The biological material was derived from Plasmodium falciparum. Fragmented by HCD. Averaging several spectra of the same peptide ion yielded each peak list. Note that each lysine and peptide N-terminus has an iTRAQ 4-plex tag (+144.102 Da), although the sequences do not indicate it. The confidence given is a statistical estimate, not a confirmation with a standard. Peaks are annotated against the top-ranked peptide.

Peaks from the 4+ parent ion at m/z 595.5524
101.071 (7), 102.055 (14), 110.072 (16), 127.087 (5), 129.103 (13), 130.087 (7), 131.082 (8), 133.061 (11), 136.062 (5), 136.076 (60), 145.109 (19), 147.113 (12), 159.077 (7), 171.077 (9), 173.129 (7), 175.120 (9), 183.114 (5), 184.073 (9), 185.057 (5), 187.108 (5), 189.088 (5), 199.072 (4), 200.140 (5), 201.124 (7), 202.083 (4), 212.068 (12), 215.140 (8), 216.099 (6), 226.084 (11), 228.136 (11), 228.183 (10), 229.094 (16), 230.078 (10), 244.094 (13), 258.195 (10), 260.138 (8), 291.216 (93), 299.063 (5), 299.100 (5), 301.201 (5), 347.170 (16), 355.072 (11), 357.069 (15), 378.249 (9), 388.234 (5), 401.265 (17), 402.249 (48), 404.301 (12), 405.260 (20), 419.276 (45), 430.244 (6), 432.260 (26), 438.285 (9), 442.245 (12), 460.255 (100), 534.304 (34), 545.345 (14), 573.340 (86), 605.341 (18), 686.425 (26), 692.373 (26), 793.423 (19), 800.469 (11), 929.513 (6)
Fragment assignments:
ion	m/z
b3	460.255
y1	291.216
b4	573.340
y2-17	402.249
y2	419.276
y3	534.304
y5	692.373
a3	432.260
b5	686.425
y6	793.423
tag ion	145.109
y4	605.341
y2-18	401.265
internal NN	229.094
b2	347.170
a4	545.345
imm. E	102.055
internal NE	244.094
b3-18	442.245
internal NE-18	226.084
b6	800.469
internal LN	228.136
internal ND	230.078
internal TS-18	171.077
b1	260.138
internal SA-28	131.082
internal LT	215.140
internal SL	201.124
internal SA	159.077
imm. Q	101.071
internal SL-28	173.129
b7	929.513
internal NE-28	216.099
internal LN-28	200.140
internal TS	189.088
internal SL-18	183.114
internal ND-28	202.083
Candidate sequences:
1) DSLILNENNNDSLTSADQK (prob. 0.99)
Formula: C92[13C]6H163N27[15N]2O39; Monoisotopic mass: 2378.1805 Da; Cleavages seen: 13 of 18